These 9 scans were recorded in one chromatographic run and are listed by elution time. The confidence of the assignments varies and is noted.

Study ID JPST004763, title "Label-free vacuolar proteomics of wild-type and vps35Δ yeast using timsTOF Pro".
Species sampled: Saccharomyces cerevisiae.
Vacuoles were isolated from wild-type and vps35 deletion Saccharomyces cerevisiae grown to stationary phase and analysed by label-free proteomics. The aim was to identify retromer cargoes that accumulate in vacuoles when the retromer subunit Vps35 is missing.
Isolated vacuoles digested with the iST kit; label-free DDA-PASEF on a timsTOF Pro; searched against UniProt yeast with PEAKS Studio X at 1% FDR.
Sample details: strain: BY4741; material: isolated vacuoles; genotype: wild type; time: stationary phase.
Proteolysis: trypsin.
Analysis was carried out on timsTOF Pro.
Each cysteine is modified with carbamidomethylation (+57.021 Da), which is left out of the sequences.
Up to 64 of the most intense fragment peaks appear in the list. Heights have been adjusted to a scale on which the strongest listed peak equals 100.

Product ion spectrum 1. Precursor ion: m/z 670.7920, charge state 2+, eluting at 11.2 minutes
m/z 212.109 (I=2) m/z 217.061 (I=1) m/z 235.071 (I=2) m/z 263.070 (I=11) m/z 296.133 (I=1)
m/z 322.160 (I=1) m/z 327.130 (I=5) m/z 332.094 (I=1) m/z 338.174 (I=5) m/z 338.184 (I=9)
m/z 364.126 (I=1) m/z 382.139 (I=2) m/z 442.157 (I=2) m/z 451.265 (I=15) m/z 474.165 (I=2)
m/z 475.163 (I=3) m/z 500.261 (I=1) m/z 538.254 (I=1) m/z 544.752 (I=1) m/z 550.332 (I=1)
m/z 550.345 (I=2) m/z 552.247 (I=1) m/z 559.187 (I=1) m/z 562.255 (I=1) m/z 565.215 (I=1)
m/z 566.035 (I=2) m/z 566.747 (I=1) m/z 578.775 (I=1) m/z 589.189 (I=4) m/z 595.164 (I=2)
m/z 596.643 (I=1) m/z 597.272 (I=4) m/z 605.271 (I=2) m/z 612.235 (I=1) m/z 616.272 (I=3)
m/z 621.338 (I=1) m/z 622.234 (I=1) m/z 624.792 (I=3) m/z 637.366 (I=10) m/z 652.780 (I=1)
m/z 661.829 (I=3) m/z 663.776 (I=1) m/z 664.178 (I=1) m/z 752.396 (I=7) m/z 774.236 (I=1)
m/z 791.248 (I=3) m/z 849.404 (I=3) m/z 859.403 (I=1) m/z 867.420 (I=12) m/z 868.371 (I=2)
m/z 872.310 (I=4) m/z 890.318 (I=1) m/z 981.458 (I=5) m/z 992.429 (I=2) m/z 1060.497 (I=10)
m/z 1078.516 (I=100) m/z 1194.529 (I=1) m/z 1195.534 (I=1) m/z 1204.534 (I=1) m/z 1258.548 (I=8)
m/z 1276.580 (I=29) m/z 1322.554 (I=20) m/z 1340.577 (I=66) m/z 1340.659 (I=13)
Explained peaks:
y9+ 1078.516
precursor+ 1340.577
y3+ 451.265
y7+ 867.420
b2+ 263.070
y5+ 637.366
y9-H2O+ 1060.497
y2+ 338.184
y6+ 752.396
int DPN 327.130
y8+ 981.458
b5+ 589.189
y10++ 597.272
b8-H2O+ 872.310
b7+ 791.248
y7-H2O+ 849.404
b4+ 474.165
int DPND 442.157
a2+ 235.071
y4+ 550.332
b8+ 890.318
b7-NH3+ 774.236
Interpretation: M(ox)DPNDDSVIYR (99%)
From protein: Very long-chain fatty acid transport protein (FAT1, P38225)

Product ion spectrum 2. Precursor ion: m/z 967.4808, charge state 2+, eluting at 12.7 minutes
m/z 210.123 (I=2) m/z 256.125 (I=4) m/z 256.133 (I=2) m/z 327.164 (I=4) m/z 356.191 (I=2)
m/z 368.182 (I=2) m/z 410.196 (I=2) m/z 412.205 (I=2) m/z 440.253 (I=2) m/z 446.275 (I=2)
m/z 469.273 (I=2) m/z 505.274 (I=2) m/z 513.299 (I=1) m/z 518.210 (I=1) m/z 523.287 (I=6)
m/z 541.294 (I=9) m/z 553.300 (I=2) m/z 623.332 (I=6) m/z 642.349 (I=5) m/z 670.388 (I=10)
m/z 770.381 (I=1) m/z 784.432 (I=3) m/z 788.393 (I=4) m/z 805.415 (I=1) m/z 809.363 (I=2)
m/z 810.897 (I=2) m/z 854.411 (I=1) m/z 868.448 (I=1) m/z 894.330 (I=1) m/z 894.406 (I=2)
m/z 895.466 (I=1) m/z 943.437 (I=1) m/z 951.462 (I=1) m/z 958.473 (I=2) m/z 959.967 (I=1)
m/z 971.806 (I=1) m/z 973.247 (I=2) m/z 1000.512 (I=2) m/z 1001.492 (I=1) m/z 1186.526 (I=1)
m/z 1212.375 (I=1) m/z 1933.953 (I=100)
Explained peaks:
precursor+ 1933.953
y6+ 670.388
b6+ 541.294
b6-H2O+ 523.287
b7+ 642.349
b4+ 327.164
y7+ 784.432
b3+ 256.133
int QQV 356.191
y9+ 1000.512
precursor-H2O++ 958.473
b5-H2O+ 410.196
b8+ 805.415
y8-NH3+ 868.448
Interpretation: GPTATITYEDTNPQQVAK (90%)
From protein: Large ribosomal subunit protein uL10m (MRPL11, P36521)

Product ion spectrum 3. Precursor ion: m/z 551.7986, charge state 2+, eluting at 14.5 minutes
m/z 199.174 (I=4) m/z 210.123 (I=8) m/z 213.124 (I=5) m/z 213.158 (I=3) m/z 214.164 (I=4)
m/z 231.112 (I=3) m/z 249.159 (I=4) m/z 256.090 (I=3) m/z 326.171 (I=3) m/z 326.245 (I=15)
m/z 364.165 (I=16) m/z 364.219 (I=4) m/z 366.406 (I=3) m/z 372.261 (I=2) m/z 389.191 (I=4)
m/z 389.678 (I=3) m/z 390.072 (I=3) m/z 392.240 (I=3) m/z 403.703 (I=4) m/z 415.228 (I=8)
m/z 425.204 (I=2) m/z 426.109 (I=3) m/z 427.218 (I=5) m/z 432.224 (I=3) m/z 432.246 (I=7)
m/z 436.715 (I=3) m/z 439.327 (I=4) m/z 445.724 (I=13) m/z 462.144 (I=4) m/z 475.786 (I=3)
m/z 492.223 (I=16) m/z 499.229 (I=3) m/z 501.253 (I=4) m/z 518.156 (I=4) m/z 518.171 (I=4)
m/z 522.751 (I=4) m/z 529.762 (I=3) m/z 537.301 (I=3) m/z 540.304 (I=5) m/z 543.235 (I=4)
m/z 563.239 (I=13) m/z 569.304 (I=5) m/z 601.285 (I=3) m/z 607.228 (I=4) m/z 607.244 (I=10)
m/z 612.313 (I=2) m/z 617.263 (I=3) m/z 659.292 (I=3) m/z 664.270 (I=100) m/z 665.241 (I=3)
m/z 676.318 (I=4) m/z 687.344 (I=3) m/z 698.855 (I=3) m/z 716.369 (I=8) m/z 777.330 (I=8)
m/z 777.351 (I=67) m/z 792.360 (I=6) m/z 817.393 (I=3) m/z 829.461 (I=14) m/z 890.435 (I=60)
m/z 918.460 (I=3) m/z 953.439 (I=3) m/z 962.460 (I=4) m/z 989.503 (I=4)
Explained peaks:
y7+ 664.270
y8+ 777.351
y9+ 890.435
y5+ 492.223
y3+ 364.165
b3+ 326.245
y9++ 445.724
y6+ 607.244
y10+ 989.503
b4+ 439.327
y9-H2O++ 436.715
b2+ 213.158
Interpretation: LVIIGDGACGK (50%) / IVILGDGACGK (50%)
I/L variants: identical fragment masses.

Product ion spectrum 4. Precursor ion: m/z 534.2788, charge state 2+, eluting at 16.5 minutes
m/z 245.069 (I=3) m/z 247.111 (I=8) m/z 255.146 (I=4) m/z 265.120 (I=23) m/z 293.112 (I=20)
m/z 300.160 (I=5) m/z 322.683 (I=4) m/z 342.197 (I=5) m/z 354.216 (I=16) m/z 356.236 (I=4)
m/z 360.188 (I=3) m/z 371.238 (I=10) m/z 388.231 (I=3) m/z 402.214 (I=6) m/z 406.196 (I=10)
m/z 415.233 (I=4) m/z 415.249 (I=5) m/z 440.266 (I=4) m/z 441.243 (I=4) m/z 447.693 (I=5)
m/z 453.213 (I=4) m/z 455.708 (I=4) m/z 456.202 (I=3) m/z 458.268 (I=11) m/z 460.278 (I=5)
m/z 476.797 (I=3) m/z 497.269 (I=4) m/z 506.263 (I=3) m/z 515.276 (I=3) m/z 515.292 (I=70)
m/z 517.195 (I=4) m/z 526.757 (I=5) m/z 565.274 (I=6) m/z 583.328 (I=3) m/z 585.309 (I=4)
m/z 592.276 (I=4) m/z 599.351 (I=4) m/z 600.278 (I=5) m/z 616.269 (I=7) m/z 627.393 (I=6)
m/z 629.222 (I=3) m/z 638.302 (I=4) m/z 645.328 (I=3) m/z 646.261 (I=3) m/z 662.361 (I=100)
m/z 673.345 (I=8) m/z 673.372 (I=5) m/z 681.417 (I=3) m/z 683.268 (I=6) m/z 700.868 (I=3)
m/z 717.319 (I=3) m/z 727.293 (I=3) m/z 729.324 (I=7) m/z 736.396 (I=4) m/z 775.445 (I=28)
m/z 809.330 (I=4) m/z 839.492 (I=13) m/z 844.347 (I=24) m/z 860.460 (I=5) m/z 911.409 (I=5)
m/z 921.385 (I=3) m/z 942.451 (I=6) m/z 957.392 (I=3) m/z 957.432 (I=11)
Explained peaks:
y6+ 662.361
y5+ 515.292
y7+ 775.445
a2+ 265.120
b2+ 293.112
y3-NH3+ 354.216
y4+ 458.268
b3+ 406.196
y3+ 371.238
y4-NH3+ 441.243
b5-H2O+ 592.276
y6-H2O++ 322.683
y7++ 388.231
y6-NH3+ 645.328
Interpretation: EYIFGSPVR (99%)
From protein: Protein LST4 (LST4, P34239)

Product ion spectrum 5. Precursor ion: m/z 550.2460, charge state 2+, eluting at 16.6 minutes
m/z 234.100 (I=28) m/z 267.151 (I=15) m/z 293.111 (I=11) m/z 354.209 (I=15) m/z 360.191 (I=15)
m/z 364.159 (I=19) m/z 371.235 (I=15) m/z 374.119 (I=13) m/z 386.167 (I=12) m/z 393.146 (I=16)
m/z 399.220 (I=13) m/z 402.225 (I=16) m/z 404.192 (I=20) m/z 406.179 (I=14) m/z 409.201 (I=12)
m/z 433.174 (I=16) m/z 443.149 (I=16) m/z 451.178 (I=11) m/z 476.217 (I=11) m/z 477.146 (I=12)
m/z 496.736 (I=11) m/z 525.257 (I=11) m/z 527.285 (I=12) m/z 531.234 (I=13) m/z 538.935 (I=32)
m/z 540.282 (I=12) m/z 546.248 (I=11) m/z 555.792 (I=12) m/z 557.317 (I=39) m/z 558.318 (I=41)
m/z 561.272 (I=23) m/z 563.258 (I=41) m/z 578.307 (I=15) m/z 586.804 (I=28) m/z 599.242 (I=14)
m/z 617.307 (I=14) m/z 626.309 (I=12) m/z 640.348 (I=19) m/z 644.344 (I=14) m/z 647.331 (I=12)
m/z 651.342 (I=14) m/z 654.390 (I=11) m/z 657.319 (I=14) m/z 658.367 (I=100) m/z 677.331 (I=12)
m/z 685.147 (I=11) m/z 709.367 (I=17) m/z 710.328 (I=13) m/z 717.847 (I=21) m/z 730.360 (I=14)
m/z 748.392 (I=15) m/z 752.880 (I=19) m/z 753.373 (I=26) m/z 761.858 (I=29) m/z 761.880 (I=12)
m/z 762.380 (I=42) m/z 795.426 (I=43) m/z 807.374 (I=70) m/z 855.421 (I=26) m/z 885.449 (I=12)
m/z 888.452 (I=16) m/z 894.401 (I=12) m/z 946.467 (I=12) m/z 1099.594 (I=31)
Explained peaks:
y6+ 807.374
y4+ 563.258
y6++ 404.192
y5+ 710.328
b2+ 293.111
Interpretation: YEPFWSDR (90%)
From protein: Increased sodium tolerance protein 2 (IST2, P38250)

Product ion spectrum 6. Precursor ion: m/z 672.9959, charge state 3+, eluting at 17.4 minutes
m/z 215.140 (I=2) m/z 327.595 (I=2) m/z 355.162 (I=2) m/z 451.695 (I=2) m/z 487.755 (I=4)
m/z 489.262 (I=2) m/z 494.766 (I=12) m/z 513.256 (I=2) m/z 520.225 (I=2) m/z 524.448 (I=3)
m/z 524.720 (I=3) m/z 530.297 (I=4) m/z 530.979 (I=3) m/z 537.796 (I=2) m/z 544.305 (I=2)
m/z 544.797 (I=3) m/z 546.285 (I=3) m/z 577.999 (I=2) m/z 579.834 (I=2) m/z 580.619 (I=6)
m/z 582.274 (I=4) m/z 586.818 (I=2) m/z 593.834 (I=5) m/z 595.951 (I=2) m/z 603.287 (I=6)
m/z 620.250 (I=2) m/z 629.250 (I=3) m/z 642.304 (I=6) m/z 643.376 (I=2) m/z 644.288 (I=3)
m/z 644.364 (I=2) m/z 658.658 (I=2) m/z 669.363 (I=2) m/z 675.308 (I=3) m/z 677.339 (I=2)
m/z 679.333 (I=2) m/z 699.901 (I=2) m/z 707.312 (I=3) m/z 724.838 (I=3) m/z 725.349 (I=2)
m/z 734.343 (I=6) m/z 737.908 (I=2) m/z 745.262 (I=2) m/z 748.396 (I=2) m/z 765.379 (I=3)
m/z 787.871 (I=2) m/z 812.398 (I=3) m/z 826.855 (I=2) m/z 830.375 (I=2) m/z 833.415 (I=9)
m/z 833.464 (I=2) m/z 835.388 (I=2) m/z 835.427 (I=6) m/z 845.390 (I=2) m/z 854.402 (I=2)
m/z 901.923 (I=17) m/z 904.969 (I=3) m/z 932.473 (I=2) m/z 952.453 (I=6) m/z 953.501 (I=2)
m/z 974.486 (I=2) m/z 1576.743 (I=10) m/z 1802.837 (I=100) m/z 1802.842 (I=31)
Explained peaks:
y15+ 1802.842
y15++ 901.923
y13+ 1576.743
y16++ 952.453
y6+ 642.304
y11++ 675.308
y12++ 724.838
b2+ 215.140
int PEQ 355.162
b11-H2O++ 679.333
Interpretation: LTPEQVM(ox)YHFISGYTSK (90%)
From protein: Phosphoenolpyruvate carboxykinase (ATP) (PCK1, P10963)

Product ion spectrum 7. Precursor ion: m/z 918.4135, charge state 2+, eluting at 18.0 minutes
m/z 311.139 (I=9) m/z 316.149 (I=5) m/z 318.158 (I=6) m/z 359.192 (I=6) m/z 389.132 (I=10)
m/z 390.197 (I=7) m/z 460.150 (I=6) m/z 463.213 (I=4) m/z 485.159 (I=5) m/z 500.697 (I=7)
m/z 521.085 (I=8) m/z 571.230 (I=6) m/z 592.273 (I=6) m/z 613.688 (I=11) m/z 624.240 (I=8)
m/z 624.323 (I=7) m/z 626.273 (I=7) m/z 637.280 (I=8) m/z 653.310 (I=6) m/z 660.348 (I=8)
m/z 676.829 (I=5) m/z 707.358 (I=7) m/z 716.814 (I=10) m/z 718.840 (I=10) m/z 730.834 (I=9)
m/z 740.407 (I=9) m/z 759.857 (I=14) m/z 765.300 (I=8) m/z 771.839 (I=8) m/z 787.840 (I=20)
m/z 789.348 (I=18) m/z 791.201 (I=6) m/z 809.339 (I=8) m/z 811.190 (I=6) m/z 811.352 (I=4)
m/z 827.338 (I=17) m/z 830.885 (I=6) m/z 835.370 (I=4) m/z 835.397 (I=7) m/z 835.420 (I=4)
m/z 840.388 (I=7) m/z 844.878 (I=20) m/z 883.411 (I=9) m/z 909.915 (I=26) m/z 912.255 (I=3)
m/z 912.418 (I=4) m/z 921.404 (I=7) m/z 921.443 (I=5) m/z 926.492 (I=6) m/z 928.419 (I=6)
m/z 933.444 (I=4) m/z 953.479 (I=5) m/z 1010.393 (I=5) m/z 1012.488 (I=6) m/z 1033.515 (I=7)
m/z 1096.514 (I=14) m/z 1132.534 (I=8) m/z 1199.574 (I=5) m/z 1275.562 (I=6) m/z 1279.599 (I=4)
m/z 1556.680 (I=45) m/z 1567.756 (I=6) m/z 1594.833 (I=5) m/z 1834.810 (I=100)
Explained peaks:
precursor-NH3++ 909.915
y9+ 1096.514
b7-H2O+ 809.339
b5+ 626.273
b3+ 316.149
b4+ 463.213
y7+ 912.418
Interpretation: LSDFYNSPPDYFTNR (90%)
From protein: Ubiquinone biosynthesis monooxygenase COQ6, mitochondrial (COQ6, P53318)

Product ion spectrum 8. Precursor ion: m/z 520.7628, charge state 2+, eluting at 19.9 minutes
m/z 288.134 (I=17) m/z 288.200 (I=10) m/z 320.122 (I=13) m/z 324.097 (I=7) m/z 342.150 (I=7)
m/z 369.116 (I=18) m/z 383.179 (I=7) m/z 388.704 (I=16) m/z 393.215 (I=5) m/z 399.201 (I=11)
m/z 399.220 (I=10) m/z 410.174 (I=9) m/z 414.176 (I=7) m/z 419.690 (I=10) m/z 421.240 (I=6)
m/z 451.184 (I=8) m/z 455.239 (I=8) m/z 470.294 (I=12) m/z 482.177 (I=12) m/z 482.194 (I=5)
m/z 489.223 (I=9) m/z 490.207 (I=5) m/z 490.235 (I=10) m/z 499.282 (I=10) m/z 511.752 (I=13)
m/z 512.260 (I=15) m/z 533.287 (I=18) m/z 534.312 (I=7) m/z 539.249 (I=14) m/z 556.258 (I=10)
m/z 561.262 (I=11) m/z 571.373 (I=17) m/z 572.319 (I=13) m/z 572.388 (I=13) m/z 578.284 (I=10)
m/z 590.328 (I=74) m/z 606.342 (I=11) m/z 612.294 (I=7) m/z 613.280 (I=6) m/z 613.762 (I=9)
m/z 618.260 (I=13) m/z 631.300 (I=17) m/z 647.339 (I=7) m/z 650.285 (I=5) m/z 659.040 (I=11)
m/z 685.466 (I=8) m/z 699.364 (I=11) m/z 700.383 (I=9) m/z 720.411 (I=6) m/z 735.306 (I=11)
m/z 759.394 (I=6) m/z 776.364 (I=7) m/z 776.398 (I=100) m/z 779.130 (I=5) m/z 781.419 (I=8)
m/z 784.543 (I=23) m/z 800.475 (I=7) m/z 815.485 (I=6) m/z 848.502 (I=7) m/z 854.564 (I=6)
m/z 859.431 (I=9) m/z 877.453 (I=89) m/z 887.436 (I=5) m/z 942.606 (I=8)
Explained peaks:
y6+ 776.398
y7+ 877.453
y5+ 590.328
y6++ 388.704
precursor-NH3++ 512.260
precursor-H2O++ 511.752
y5-H2O+ 572.319
y7-H2O+ 859.431
y6-NH3+ 759.394
b4-H2O+ 490.207
Interpretation: YTWGSWLK (90%)
From protein: Altered inheritance of mitochondria protein 9, mitochondrial (AIM9, P40053)

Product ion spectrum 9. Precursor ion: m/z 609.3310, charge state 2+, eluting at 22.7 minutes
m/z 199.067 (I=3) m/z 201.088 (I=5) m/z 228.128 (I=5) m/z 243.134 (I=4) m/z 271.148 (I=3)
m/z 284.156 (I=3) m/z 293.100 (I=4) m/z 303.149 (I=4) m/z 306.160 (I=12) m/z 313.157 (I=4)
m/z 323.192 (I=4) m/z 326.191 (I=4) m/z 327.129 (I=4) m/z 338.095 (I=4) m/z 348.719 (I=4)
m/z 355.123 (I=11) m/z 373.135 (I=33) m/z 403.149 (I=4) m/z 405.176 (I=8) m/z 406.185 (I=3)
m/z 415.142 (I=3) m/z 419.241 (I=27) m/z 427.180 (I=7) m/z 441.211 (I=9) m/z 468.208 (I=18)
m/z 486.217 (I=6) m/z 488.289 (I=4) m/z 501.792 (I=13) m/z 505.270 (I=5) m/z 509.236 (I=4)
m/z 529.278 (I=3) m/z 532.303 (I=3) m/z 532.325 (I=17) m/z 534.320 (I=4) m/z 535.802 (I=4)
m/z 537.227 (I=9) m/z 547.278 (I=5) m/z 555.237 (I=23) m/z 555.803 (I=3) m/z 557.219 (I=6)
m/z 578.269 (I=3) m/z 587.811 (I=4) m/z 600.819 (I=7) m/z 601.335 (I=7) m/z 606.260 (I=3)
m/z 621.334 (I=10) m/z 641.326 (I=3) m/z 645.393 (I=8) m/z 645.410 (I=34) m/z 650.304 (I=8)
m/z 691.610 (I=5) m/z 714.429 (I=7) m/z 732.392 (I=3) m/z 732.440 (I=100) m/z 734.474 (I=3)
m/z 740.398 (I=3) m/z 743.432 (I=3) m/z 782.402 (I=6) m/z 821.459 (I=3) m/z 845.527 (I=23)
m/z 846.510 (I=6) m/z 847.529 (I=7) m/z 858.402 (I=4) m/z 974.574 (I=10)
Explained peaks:
y6+ 732.440
y5+ 645.410
b3+ 373.135
y3+ 419.241
b5-H2O+ 555.237
y7+ 845.527
b4-H2O+ 468.208
y4+ 532.325
y2+ 306.160
b3-H2O+ 355.123
y8+ 974.574
precursor-NH3++ 600.819
y6-H2O+ 714.429
b4+ 486.217
b7-NH3+ 782.402
y9-H2O++ 535.802
int EL 243.134
Interpretation: ENELSLLLMR (99%)
From protein: ATP-dependent bile acid permease (YBT1, P32386)